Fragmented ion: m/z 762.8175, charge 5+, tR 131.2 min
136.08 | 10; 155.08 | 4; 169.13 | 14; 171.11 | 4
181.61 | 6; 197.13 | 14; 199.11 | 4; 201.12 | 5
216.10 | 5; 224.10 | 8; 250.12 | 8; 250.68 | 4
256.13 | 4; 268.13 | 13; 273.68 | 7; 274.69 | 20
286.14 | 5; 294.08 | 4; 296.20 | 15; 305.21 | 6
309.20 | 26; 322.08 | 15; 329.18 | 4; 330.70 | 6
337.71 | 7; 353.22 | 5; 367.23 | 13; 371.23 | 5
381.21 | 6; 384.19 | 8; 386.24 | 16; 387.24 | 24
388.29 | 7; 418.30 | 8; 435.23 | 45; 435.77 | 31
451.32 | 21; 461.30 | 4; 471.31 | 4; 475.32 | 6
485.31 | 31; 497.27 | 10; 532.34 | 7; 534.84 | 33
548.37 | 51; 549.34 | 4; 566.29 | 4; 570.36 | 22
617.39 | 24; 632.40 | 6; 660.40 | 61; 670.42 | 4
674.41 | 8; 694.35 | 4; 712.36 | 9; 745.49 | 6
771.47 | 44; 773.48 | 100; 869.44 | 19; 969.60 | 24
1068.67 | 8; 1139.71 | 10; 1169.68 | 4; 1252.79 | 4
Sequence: [TMTpro]-LGGQLPVVAISLSEYPASGALSQPTSIPGS[Phospho]PK[TMTpro] [0.90]
Modifications: a TMTpro tag on the N-terminus, phosphorylation on S30 and a TMTpro tag on K32 | Chemical formula: C156[13C]14H280N37[15N]4O54P | Monoisotopic mass: 3809.0513 Da | Explained intensity: 74% | Bonds covered: 12 of 31 | Taxon: Homo sapiens | Neutral mass: 3809.051 Da | Stretches of unproven order: P6-V7, S11-I27, P28-S30
Fragment annotation:
- immonium Y, 136.08
- internal-PG, 155.08
- internal-PV-CO, 169.13
- internal-VA, 171.11
- internal-PV, 197.13
- internal-PT, 199.11
- internal-IS, 201.12
- internal-SQ, 216.10
- internal-PAS, 256.13
- internal-PTS-H2O, 268.13
- y2^2, 274.69
- internal-PTS, 286.14
- internal-PVV, 296.20
- cleaved tag, 305.21
- y3-H3PO4^2, 309.20
- internal-PGS[Phospho], 322.08
- internal-LSQ, 329.18
- y4-H3PO4^2, 337.71
- internal-PVVA, 367.23
- internal-VAIS, 371.23
- internal-PASGA, 384.19
- y5-H3PO4^2, 386.24
- b1, 418.30
- y5^2, 435.23
- y1, 451.32
- b2, 475.32
- internal-PASGAL, 497.27
- b3, 532.34
- y2, 548.37
- y3-H3PO4, 617.39
- a4, 632.40
- b4, 660.40
- y4-H3PO4, 674.41
- a5, 745.49
- y5-H3PO4, 771.47
- b5, 773.48
- y5, 869.44
- b7, 969.60
- b8, 1068.67
- b9, 1139.71
- y9-H3PO4, 1169.68
- b10, 1252.79

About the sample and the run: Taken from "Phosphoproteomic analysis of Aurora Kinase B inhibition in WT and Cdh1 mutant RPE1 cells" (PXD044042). The sample originates from Homo sapiens. Experimental condition: strain: RPE1; material: cells; tmt mix: wild type and Cdh1 mutant, barasertib and untreated. Proteins were digested with trypsin. Recorded with HCD fragmentation (instrument: Orbitrap Eclipse).